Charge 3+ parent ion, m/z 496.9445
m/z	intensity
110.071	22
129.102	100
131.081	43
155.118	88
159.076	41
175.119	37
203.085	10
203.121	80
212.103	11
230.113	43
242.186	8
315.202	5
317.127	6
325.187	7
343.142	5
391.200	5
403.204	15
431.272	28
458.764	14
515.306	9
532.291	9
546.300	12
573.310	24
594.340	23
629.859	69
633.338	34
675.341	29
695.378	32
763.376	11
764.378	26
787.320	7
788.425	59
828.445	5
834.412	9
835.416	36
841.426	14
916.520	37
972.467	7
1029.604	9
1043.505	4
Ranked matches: {"VMAGTLKLEDKQR": "99%"}
Mods: none
Formula: C63H113N19O20S
Explained intensity: 60%
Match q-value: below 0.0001
Protein match: Pescadillo homolog (PES1, O00541)
Residues: 511-523
Taxon: Homo sapiens
Precursor neutral mass: 1487.812 Da
Stretches of unproven order: G4-T5, K11-Q12
Ion assignments: 175.119 -> y1, 431.272 -> y3, 546.300 -> y4, 675.341 -> y5, 788.425 -> y6, 916.520 -> y7, 458.764 -> y7++, 1029.604 -> y8, 515.306 -> y8++, 594.340 -> y10++, 629.859 -> y11++, 695.378 -> y12++, 573.310 -> b6, 203.121 -> a2, 131.081 -> int GT-CO, 159.076 -> int GT, 203.085 -> int MA, 212.103 -> int AGT-H2O, 230.113 -> int AGT, 242.186 -> int LK

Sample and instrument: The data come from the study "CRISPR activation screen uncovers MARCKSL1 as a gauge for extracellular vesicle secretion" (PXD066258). This sample is of Homo sapiens origin. The sample was digested using trypsin. Fragmentation mode: HCD.